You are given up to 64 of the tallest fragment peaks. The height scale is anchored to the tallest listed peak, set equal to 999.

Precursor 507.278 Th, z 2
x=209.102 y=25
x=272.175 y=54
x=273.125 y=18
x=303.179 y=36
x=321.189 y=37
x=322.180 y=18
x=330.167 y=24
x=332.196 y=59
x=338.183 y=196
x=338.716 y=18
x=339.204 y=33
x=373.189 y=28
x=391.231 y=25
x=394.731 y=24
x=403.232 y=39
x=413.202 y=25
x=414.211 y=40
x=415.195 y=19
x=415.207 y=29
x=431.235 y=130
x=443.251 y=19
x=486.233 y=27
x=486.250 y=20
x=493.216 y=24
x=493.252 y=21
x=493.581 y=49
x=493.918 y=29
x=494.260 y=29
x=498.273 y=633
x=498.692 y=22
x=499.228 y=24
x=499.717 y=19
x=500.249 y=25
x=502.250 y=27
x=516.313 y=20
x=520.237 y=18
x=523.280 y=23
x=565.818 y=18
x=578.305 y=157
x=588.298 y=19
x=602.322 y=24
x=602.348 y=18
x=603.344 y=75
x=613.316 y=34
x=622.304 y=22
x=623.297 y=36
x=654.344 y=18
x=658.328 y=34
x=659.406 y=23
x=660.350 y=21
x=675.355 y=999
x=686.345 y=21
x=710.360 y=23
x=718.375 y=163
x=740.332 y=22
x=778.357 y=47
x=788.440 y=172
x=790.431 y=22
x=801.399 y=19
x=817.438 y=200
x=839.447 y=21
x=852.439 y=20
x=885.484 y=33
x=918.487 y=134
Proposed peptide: QPIPFQAGR
Confidence: near certain, 99%
Modifications: none; Elemental formula: C46H72N14O12; Monoisotopic mass: 1012.5454 Da; Matched intensity: 61%; Cleavages seen: 7 of 8; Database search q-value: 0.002; Termini: one end was not made by the enzyme; Stretches of unproven order: A7-G8
Fragment ions:
m/z 303.179: y3
m/z 321.189: b3-H2O
m/z 322.180: b3-NH3
m/z 338.183: y6 2+
m/z 339.204: b3
m/z 373.189: internal PFQ
m/z 394.731: y7 2+
m/z 414.211: y4-NH3
m/z 431.235: y4
m/z 443.251: y8 2+
m/z 498.273: parent-H2O 2+
m/z 578.305: y5
m/z 658.328: y6-NH3
m/z 675.355: y6
m/z 788.440: y7
m/z 839.447: b8
m/z 885.484: y8

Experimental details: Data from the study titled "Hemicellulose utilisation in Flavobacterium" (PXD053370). Taxonomy: Flavobacterium sp. F52. Experimental condition: strain: DSM2064 (UW101); material: whole cells; medium: minimal A medium with xyloglucan. For digestion, trypsin was used. These spectra were measured on Orbitrap Fusion.